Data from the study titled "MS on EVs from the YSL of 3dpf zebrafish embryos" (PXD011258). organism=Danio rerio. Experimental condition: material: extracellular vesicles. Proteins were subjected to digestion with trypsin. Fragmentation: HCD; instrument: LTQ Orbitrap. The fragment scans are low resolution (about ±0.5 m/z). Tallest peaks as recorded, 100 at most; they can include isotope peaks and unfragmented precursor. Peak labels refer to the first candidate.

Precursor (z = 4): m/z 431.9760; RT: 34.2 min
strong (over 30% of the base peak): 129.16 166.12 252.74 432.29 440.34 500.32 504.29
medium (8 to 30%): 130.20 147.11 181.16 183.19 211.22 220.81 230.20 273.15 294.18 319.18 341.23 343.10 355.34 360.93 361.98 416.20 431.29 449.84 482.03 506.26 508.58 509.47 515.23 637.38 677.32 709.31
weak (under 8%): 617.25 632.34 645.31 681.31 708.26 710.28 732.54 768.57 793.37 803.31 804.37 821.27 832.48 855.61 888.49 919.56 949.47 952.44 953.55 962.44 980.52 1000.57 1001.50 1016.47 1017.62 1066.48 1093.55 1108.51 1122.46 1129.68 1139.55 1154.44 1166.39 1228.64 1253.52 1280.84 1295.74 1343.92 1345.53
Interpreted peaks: 147.11 is y1 +K | 294.18 is y2 +M[Oxidation] | 504.29 is y4 +PI | 252.74 is y4²⁺ | 632.34 is y5 +K | 832.48 is y7 +SL | 919.56 is y8 +S | 1016.47 is y9 +P | 508.58 is y9²⁺ | 273.15 is b2 +[Acetyl]-VM | 515.23 is b5 +GNA | 709.31 is b7 +GH | 355.34 is b7²⁺ | 980.52 is b10 +PSS | 1093.55 is b11 +L | 440.34 is b13³⁺ +KP | 129.16 is y1-H2O | 962.44 is b10-H2O | 416.20 is a4 | 681.31 is a7 | 710.28 is b7 13C
Leading candidate: [Acetyl]-VMGNAGHPSSLKPIM[Oxidation]K (85%) or other (15%)
Molecular formula: C74H125N21O22S2
Monoisotopic mass: 1723.8749 Da
Precursor mass error: -0.0 ppm
Backbone bonds with an ion: 11 of 15
Residues the ladder does not order: V1-M2, G3-A5, G6-H7